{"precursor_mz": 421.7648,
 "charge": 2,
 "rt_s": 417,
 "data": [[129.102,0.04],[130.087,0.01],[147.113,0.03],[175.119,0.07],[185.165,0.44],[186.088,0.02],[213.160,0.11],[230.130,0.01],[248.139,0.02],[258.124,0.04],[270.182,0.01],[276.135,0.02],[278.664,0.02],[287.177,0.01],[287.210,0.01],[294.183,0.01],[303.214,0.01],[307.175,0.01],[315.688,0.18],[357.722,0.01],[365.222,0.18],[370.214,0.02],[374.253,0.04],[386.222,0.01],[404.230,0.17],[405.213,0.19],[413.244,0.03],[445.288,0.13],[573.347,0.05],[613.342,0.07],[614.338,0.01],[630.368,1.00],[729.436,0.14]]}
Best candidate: LVGQAAKR, probability 0.99
Formula: C36H67N13O10
Share of listed intensity explained: 80%
Bonds covered: 7 of 7
Source protein: Chaperone protein DnaK (dnaK, B2UKV6)
Protein positions: 49-56
Measured neutral mass: 841.515 Da
Order not shown by the fragments: none
What each peak is:
mz,ion
175.119,y1
303.214,y2
374.253,y3
445.288,y4
573.347,y5
287.177,y5²⁺
630.368,y6
315.688,y6²⁺
729.436,y7
365.222,y7²⁺
213.160,b2
270.182,b3
278.664,y5-NH3²⁺
613.342,y6-NH3
307.175,y6-NH3²⁺
185.165,a2
186.088,GQ internal

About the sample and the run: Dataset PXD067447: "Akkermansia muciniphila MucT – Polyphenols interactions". The specimen is from Akkermansia muciniphila ATCC BAA-835. Recorded for this sample: strain: MucT (ATCC BAA-835); material: cells; medium: basal medium; treatment: vehicle control; time: 12 h. Protease for the digest: trypsin. Fragmentation by HCD; spectra measured on Orbitrap Exploris 480.